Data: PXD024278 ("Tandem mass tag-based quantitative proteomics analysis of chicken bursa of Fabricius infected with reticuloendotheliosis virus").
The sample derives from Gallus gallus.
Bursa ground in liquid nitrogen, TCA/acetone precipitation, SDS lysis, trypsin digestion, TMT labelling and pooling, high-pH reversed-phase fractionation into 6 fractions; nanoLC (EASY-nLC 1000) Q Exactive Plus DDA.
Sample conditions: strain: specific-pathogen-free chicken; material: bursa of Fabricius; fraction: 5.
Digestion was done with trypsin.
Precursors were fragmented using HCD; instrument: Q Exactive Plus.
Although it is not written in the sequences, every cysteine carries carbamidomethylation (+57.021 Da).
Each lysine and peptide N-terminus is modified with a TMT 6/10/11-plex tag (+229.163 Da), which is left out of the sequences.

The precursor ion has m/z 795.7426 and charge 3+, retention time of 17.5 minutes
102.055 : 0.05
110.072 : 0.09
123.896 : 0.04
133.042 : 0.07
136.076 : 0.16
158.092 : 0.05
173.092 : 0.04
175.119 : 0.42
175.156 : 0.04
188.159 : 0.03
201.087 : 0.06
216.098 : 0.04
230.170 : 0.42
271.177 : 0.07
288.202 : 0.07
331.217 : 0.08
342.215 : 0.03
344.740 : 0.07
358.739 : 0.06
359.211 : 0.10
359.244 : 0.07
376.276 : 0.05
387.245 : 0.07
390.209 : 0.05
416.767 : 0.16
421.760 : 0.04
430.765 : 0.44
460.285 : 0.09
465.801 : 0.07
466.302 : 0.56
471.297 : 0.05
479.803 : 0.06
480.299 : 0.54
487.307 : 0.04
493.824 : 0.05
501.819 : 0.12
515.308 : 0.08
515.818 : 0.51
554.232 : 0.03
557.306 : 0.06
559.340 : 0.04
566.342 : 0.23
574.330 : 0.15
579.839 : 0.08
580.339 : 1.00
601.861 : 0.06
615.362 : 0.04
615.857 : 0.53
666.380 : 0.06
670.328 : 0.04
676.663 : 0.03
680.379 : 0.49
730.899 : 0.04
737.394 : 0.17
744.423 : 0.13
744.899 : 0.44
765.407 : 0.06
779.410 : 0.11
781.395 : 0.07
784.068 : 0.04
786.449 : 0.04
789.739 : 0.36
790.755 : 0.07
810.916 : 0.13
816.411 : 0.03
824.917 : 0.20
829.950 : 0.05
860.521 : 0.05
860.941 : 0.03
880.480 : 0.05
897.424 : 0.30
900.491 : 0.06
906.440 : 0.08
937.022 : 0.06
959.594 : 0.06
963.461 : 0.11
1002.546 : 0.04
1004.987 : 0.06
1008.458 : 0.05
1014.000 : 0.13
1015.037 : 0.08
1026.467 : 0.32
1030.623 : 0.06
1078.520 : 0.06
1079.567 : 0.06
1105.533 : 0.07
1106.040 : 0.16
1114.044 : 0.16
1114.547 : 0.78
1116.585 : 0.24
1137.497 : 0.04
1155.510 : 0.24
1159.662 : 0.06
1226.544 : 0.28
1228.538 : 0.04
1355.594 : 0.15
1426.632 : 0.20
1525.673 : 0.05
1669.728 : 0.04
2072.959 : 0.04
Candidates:
* EKGSVAEAEECYNTALR	high
Modified residues: only the fixed ones; Molecular formula: C95[13C]8H167N25[15N]2O35S; Monoisotopic mass: 2384.2048 Da; Precursor mass error: +0.5 ppm; Explained intensity: 67%; Bonds covered: 16 of 16; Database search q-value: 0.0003; Neutral mass: 2384.206 Da; Residues the ladder does not order: none
Fragment matches:
imm(E): 102.055
imm(C(cam)): 133.042
imm(Y): 136.076
y1-NH3: 158.092
internal-TA: 173.092
y1: 175.119
internal-AE: 201.087
internal-NT: 216.098
intact tag: 230.170
y2-NH3: 271.177
y2: 288.202
a1: 331.217
y3-NH3: 342.215
b2++: 358.739
b1: 359.211
y3: 359.244
b3++: 387.245
b4-H2O++: 421.760
b4++: 430.765
y4: 460.285
b5-H2O++: 471.297
b5++: 480.299
b6++: 515.818
y5-NH3: 557.306
y5: 574.330
b7++: 580.339
b8++: 615.857
b9++: 680.379
y6: 737.394
b10++: 744.899
precursor-H2O+++: 789.739
b11-NH3++: 816.411
b11++: 824.917
b4: 860.521
y7: 897.424
b12++: 906.440
b5: 959.594
b13++: 963.461
b14-H2O++: 1004.987
y8-H2O: 1008.458
b14++: 1014.000
y8: 1026.467
b6: 1030.623
b16++: 1106.040
y9-H2O: 1137.497
y9: 1155.510
b7: 1159.662
y10: 1226.544
y11: 1355.594
y12: 1426.632
y13: 1525.673
y15: 1669.728